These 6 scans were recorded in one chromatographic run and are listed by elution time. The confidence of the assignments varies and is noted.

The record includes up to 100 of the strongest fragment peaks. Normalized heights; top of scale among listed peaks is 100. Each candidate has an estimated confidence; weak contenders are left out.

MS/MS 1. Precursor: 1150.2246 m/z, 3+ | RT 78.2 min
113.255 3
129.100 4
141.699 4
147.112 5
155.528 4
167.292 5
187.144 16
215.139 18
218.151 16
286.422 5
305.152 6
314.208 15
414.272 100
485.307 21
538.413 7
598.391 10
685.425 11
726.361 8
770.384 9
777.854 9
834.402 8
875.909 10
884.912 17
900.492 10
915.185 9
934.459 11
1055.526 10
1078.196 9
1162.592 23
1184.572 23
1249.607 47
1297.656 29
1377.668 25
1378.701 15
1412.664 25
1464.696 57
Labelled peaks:
* 147.112 = y1 +K
* 218.151 = y2 +A
* 414.272 = y4 +PV
* 485.307 = y5 +A
* 598.391 = y6 +L
* 685.425 = y7 +S
* 1162.592 = y11
* 1249.607 = y12 +S
* 1377.668 = y14 +GA
* 1464.696 = y15 +S
* 215.139 = b2 +TI
* 314.208 = b3 +V
* 1055.526 = b9
* 1184.572 = b10 +E
* 1297.656 = b11 +L
* 1412.664 = b12 +D
* 884.912 = b16-H2O++
* 187.144 = a2
Call: TIVFNTNHQELDGSETVVSGASC(cam)TTN(deam)SLAPVAK (prob. 0.95)
Theoretical neutral mass: 3447.6464 Da; Backbone bonds with an ion: 16 of 32; Residues the ladder does not order: T1-I2, F4-Q9, G13-V18, G20-A21, C23-N26, P30-V31

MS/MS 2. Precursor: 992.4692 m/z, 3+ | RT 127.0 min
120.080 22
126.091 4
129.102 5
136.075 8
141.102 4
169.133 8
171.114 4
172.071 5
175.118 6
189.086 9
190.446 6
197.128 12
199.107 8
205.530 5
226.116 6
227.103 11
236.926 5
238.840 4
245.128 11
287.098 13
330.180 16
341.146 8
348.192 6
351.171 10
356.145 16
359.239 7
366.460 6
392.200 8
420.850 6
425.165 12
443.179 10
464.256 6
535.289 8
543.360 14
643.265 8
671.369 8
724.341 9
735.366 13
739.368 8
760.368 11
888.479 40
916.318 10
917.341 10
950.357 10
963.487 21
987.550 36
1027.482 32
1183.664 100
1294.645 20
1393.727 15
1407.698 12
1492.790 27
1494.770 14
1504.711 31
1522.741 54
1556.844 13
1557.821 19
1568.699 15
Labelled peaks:
* 351.171 = y3 +M(ox)GK
* 464.256 = y4 +L
* 535.289 = y5 +A
* 735.366 = y7 +AE
* 1027.482 = y9 +YE
* 1568.699 = y14
* 1407.698 = b13
* 1504.711 = b14 +P
* 129.102 = y1-H2O
* 671.369 = y7-CH4SO
* 189.086 = a2
* 356.145 = int. PEE
* 443.179 = int. PEES
* 120.080 = imm. F
* 136.075 = imm. Y
Call: SEN(deam)GVISNPFFLTPEESVYEAEALM(ox)GK (prob. 0.60); else SENGVISN(deam)PFFLTPEESVYEAEALM(ox)GK (prob. 0.20)
Too few site-determining ions to place the modification firmly.

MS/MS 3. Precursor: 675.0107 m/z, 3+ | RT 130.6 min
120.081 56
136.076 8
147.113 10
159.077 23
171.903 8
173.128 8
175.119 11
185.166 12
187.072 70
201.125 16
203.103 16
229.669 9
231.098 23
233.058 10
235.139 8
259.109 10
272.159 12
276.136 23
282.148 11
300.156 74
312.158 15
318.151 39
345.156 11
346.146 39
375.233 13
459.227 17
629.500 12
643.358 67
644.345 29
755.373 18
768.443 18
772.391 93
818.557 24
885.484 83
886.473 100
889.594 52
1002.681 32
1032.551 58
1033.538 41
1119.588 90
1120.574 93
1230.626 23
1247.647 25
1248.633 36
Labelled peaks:
* 175.119 = y1 +R
* 375.233 = y3 +TV
* 643.358 = y6 +NT(-h2o)A
* 772.391 = y7 +E
* 885.484 = y8 +L
* 1032.551 = y9 +F
* 1119.588 = y10 +S
* 1247.647 = y11 +Q
* 187.072 = b2 +DA
* 300.156 = b3 +L
* 755.373 = y7-NH3
* 1230.626 = y11-NH3
* 282.148 = b3-H2O
* 159.077 = a2
* 272.159 = a3
* 173.128 = int. VT-CO
* 201.125 = int. VT
* 203.103 = int. TE-CO
* 231.098 = int. TE
* 276.136 = int. FQ
* 120.081 = imm. F
Call: DALVTEFQSFLENT(-h2o)ATVR (prob. 0.75); else DALVTEFQSFLENTAT(-h2o)VR (prob. 0.10)
Too few site-determining ions to place the modification firmly.
Species: Staphylococcus aureus

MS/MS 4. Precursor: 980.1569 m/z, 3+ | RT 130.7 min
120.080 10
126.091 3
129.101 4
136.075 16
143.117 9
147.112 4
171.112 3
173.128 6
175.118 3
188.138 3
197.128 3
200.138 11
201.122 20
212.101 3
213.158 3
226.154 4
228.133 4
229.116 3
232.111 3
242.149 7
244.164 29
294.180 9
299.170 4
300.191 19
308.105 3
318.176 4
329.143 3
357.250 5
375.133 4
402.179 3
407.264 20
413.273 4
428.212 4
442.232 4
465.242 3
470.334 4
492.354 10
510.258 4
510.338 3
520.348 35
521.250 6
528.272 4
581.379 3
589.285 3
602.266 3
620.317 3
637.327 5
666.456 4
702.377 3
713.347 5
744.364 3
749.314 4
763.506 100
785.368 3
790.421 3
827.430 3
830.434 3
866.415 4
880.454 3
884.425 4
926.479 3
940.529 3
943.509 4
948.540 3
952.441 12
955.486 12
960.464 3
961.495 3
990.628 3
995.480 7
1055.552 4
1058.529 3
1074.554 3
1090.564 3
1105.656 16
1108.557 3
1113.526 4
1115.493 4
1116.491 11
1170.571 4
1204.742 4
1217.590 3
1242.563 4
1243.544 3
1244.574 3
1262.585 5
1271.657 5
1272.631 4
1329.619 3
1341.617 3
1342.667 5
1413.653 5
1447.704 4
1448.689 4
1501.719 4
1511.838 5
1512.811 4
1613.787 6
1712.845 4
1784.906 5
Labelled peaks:
* 147.112 = y1 +K
* 244.164 = y2 +P
* 357.250 = y3 +L
* 470.334 = y4 +L
* 666.456 = y6 +PV
* 763.506 = y7 +P
* 990.628 = y9 +NL
* 1105.656 = y10 +D
* 1204.742 = y11 +V
* 1511.838 = y13 +FC(cam)
* 201.122 = b2 +SL
* 300.191 = b3 +V
* 413.273 = b4 +I
* 943.509 = b8
* 1058.529 = b9 +D
* 1262.585 = b11 +M(ox)G
* 129.101 = y1-H2O
* 226.154 = y2-H2O
* 926.479 = b8-NH3
* 1244.574 = b11-H2O
* 173.128 = a2
* 197.128 = int. PV
* 200.138 = int. NL-CO
* 213.158 = int. LV
* 228.133 = int. NL
* 242.149 = int. IQ
* 294.180 = int. PPV
* 308.105 = int. FC(cam)
* 329.143 = int. VDN
* 375.133 = int. C(cam)VD
* 402.179 = int. IQC(cam)
* 407.264 = int. LPPV
* 442.232 = int. VDNL
* 520.348 = int. PPVLL
* 120.080 = imm. F
* 136.075 = imm. Y
Call: SLVIQC(cam)LEDM(ox)GYFC(cam)VDNLPPVLLPK with an M+2 precursor (prob. 0.80); else SLVIQ(deam)C(cam)LEDM(ox)GYFC(cam)VDNLPPVLLPK with an M+1 precursor (prob. 0.15)
Deamidation and a 13C precursor both add about 1 Da.
Species: Staphylococcus aureus

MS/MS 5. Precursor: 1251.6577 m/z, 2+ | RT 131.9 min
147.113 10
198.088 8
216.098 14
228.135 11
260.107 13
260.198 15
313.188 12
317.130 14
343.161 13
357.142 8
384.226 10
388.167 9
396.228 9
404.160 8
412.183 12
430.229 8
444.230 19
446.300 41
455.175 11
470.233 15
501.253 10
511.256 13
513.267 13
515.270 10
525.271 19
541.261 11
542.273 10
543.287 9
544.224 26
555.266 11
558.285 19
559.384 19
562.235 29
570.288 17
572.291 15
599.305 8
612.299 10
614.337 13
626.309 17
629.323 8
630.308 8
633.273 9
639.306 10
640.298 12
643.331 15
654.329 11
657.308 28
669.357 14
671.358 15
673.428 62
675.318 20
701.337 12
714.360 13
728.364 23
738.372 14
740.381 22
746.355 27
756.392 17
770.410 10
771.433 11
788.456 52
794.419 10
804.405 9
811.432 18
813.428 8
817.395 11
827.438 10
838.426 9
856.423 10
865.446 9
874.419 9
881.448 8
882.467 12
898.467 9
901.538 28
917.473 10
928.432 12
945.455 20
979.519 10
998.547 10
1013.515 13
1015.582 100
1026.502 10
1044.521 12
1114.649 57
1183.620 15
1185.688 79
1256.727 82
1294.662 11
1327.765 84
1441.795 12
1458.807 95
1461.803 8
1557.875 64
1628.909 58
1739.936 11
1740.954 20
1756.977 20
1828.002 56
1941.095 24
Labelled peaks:
* 147.113 = y1 +K
* 260.198 = y2 +I
* 446.300 = y4 +SV
* 559.384 = y5 +L
* 673.428 = y6 +N
* 788.456 = y7 +D
* 901.538 = y8 +I
* 1015.582 = y9 +N
* 1114.649 = y10 +V
* 1185.688 = y11 +A
* 1256.727 = y12 +A
* 1327.765 = y13 +A
* 1458.807 = y14 +M
* 1557.875 = y15 +V
* 1628.909 = y16 +A
* 1756.977 = y17 +Q
* 1828.002 = y18 +A
* 1941.095 = y19 +L
* 317.130 = b3 +GMQ
* 404.160 = b4 +S
* 562.235 = b6 +SA
* 675.318 = b7 +L
* 746.355 = b8 +A
* 874.419 = b9 +Q
* 945.455 = b10 +A
* 1044.521 = b11 +V
* 771.433 = y7-NH3
* 1739.936 = y17-NH3
* 544.224 = b6-H2O
* 657.308 = b7-H2O
* 928.432 = b10-NH3
* 1026.502 = b11-H2O
* 198.088 = int. QS-H2O
* 216.098 = int. QS
* 228.135 = int. NI
* 260.107 = int. MQ
* 313.188 = int. LAQ
* 343.161 = int. NID
* 384.226 = int. ALAQ
* 1740.954 = y17-NH3 iso1
Call: GMQSSALAQAVMAAAVNIDNLSVIK (prob. 0.99)
Theoretical neutral mass: 2501.2982 Da; Backbone bonds with an ion: 20 of 24; Residues the ladder does not order: G1-Q3, S5-A6, S22-V23

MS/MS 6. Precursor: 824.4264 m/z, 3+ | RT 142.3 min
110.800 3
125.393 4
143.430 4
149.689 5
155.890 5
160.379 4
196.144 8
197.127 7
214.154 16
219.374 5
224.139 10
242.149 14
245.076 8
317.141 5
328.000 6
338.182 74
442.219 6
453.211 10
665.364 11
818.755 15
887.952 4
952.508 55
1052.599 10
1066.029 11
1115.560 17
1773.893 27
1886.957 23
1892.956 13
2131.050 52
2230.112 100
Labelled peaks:
* 338.182 = y2 +YR
* 453.211 = y3 +D
* 665.364 = y5 +IV
* 952.508 = y8 +STV
* 1773.893 = y16
* 1886.957 = y17 +I
* 2131.050 = y19 +DE
* 1066.029 = y19++
* 2230.112 = y20 +V
* 1115.560 = y20++
* 242.149 = b2 +QL
* 224.139 = b2-H2O
* 214.154 = a2
* 818.755 = parent-NH3+++
* 245.076 = int. DE
Call: QLVDEIAEVLSNSVSTVIVDYR + a sodium ion in place of a proton (+21.982 Da) (site open) (prob. 0.40)

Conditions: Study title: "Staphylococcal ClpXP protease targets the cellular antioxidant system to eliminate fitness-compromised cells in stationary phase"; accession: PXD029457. Species: Staphylococcus aureus. Digestion of the proteins employed trypsin. Instrument used: Orbitrap Fusion Lumos.